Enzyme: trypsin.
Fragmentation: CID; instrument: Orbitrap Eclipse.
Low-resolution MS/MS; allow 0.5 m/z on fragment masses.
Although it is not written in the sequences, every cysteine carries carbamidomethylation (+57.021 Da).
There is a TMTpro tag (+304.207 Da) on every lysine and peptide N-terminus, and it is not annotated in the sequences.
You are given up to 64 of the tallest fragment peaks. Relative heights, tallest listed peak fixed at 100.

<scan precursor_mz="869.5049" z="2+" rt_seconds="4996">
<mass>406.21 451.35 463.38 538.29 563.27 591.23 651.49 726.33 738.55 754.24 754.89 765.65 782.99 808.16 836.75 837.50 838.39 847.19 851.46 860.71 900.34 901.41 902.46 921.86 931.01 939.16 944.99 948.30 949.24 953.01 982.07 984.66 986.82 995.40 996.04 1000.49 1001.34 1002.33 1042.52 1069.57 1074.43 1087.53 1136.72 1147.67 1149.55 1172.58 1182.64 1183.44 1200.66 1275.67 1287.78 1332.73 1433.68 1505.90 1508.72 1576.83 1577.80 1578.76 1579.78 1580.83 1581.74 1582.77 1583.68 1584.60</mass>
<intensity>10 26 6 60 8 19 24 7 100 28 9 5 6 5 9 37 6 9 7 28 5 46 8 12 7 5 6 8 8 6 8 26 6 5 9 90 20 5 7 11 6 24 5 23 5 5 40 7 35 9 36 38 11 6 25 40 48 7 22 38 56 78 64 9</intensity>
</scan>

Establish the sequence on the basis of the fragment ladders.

With m/z 869.5049 and charge 2+, the precursor has a neutral mass of 1736.995 Da.

The y-ion series, read from the C-terminus, with a start of 19.018 (water plus a proton):
y1 451.35: +432.33 = K(+304.21)
y2 538.29: +86.94 = S
y3 651.49: +113.20 = L/I
y4 738.55: +87.06 = S
y5 837.50: +98.95 = V
y6 984.66: +147.16 = F
y7 1147.67: +163.01 = Y
y8 1275.67: +128.00 = Q
y9 1332.73: +57.06 = G
From the final y ion to the full peptide (MH+): 405.27 = T with the terminal +304.21

b ions: N-terminus first, starting mass one proton (1.007):
b1 406.21: +405.20 = T with the terminal +304.21
b2 463.38: +57.17 = G
b3 591.23: +127.85 = Q
b5 901.41: +310.18 = possibly F + Y, or M(+15.99) + Y
b6 1000.49: +99.08 = V
b7 1087.53: +87.04 = S
b8 1200.66: +113.13 = L/I
b9 1287.78: +87.12 = S
Going from the last b ion to the whole peptide (MH+ minus water): 432.21 = K(+304.21)

Assigned peptide TGQYFVSISK, theoretical mass 1736.996 Da. The steps do not tell L from I, so the letters chosen there are not shown by the ladders.

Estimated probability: 0.99
Peak assignments:
b1	406.21
y1	451.35
b2	463.38
y2	538.29
a3	563.27
b3	591.23
y3	651.49
a4	726.33
y4	738.55
y5	837.50
y5 isotope	838.39
parent-H2O++	860.71
b5	901.41
b5 isotope	902.46
y6	984.66
b6	1000.49
b6 isotope	1001.34
b7-H2O	1069.57
b7	1087.53
y7	1147.67
a8	1172.58
b8-H2O	1182.64
b8-H2O isotope	1183.44
b8	1200.66
y8	1275.67
b9	1287.78
y9	1332.73